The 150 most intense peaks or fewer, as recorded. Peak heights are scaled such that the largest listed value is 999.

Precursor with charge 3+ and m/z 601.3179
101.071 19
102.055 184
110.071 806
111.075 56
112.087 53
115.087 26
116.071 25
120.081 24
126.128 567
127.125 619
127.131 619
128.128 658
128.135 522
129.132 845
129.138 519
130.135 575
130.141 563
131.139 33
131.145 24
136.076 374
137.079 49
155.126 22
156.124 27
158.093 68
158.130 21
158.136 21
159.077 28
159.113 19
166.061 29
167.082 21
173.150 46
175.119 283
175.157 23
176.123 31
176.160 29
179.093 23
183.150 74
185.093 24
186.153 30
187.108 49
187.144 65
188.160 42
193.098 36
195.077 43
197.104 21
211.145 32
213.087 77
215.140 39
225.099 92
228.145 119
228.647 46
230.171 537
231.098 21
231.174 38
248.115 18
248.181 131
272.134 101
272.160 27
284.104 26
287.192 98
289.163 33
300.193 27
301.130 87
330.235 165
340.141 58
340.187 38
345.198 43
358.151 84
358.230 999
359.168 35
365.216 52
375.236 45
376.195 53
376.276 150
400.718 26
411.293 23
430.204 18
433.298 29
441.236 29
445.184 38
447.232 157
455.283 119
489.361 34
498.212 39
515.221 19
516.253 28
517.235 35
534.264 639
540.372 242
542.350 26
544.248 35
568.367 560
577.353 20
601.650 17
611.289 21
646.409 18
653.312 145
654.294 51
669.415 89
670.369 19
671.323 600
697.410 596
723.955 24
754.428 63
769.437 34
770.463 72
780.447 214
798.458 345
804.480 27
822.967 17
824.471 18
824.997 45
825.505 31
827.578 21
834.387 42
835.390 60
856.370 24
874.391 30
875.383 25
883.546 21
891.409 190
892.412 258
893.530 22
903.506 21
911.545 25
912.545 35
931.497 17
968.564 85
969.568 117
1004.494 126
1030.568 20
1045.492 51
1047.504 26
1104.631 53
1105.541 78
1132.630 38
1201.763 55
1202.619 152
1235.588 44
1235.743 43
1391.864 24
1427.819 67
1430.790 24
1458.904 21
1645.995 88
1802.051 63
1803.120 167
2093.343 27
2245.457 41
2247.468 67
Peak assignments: 102.055 is imm. E | 110.071 is imm. H | 111.075 is imm. H isotope | 112.087 is imm. R-NH3 | 126.128 is reporter | 127.125 is reporter | 127.131 is reporter | 128.128 is reporter | 128.135 is reporter | 129.132 is reporter | 129.138 is reporter | 130.135 is reporter | 130.141 is reporter | 131.139 is reporter | 131.145 is reporter | 136.076 is imm. Y | 137.079 is imm. Y isotope | 158.093 is y1-NH3 | 159.077 is internal-SA | 175.119 is y1 | 176.123 is y1 isotope | 183.150 is internal-PI-CO | 187.144 is internal-TL-CO | 197.104 is internal-HS-CO | 211.145 is internal-PI | 213.087 is internal-ET-H2O | 215.140 is internal-TL | 225.099 is internal-HS | 230.171 is intact tag | 231.098 is internal-ET | 231.174 is intact tag isotope | 272.134 is y2-NH3 | 272.160 is internal-TLG | 287.192 is b1 | 289.163 is y2 | 301.130 is internal-YH | 330.235 is a2 | 340.187 is internal-PIE | 358.151 is internal-GYH | 358.230 is b2 | 359.168 is y3-NH3 | 376.195 is y3 | 430.204 is y4-NH3 | 441.236 is internal-PIET | 445.184 is internal-GYHS | 447.232 is y4 | 455.283 is b3 | 516.253 is y5-H2O | 517.235 is y5-NH3 | 534.264 is y5 | 540.372 is a4 | 568.367 is b4 | 653.312 is y6-H2O | 654.294 is y6-NH3 | 669.415 is a5 | 671.323 is y6 | 697.410 is b5 | 770.463 is a6 | 780.447 is b6-H2O | 798.458 is b6 | 834.387 is y7 | 883.546 is a7 | 891.409 is y8 | 893.530 is b7-H2O | 911.545 is b7 | 968.564 is b8 | 1004.494 is y9 | 1105.541 is y10
Call: [TMT6plex]-GAPIETLGYHSASNR, very strong
Mods: a TMT 6/10/11-plex tag on the N-terminus | Formula: C75[13C]4H125N22[15N]O25 | Theoretical neutral mass: 1800.9322 Da | Precursor error: -0.2 ppm | Cleavages seen: 14 of 14 | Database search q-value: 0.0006 | Order not shown by the fragments: none

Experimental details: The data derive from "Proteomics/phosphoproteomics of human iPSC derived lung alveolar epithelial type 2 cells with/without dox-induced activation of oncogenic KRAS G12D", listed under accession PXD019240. The sample originates from Homo sapiens. The sample: strain: iPSC line with NKX2-1 GFP and SFTPC tdTomato reporters; material: iPSC-derived alveolar epithelial type 2 cells; genotype: doxycycline-inducible KRAS G12D in AAVS1; extract: whole proteome; tmt mix: doxycycline vs vehicle. Proteolysis was carried out with trypsin. Instrument = Q Exactive HF-X. Charge deconvolution was applied to those fragments whose charge was readable.